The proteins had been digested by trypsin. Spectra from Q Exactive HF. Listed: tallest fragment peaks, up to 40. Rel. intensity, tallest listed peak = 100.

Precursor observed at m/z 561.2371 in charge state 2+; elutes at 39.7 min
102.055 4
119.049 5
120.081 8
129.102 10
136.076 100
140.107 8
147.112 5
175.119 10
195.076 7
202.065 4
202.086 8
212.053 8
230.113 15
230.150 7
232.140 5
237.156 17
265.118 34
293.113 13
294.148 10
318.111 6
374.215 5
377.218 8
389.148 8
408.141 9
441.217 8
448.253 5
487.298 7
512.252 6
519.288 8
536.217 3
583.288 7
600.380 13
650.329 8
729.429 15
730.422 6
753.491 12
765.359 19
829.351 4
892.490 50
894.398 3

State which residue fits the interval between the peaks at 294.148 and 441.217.
Taking the difference yields 147.069, in agreement with phenylalanine (F), residue mass 147.068.

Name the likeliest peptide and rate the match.
YEDMAAFM[+15.9949]K
Confidence: 99%
Other possibilities: none in contention

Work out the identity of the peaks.
147.112 (y1), 294.148 (y2), 441.217 (y3), 512.252 (y4), 583.288 (y5), 829.351 (y7), 293.113 (b2), 408.141 (b3), 129.102 (y1-H2O), 230.150 (y2-CH4SO), 377.218 (y3-CH4SO), 448.253 (y4-CH4SO), 519.288 (y5-CH4SO), 650.329 (y6-CH4SO), 765.359 (y7-CH4SO), 894.398 (y8-CH4SO), 265.118 (a2), 318.111 (internal-DMA), 389.148 (internal-DMAA), 102.055 (imm E), 120.081 (imm F), 136.076 (imm Y)
Looks chimeric with: TQYELIAQR (2+), giving 175.119 (y1), 230.113 (b2), 374.215 (y3), 487.298 (y4), 600.380 (y5), 892.490 (y7)